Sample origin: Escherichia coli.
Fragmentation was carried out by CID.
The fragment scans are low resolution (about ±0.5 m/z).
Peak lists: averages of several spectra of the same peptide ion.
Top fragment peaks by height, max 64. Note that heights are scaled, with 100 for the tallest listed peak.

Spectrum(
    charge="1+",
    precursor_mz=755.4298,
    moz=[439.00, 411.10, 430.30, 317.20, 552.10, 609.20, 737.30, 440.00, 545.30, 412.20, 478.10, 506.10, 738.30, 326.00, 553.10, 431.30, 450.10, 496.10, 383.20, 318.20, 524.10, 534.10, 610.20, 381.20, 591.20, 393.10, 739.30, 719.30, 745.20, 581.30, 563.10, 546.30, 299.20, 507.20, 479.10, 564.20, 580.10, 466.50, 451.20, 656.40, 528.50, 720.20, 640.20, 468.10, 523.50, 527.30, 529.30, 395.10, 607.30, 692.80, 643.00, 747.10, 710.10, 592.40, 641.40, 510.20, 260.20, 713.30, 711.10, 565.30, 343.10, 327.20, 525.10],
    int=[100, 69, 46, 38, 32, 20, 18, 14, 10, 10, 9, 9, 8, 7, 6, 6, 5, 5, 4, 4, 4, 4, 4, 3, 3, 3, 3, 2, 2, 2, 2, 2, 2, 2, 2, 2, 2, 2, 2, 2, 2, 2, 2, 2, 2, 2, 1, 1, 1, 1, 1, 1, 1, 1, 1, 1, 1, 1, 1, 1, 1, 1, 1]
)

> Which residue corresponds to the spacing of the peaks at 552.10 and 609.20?
The two peaks differ by 57.10; this matches glycine (G), residue mass 57.02.

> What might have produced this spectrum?
Q[-17.0265]VDILGK
Conf.: 99%

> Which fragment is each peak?
317.20 (y3) | 411.10 (a4) | 430.30 (y4) | 431.30 (y4 M+1) | 439.00 (b4) | 440.00 (b4 M+1) | 545.30 (y5) | 546.30 (y5 M+1) | 552.10 (b5) | 553.10 (b5 M+1) | 591.20 (b6-H2O) | 609.20 (b6) | 610.20 (b6 M+1) | 737.30 (precursor-H2O)

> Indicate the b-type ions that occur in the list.
b4, b5 and b6.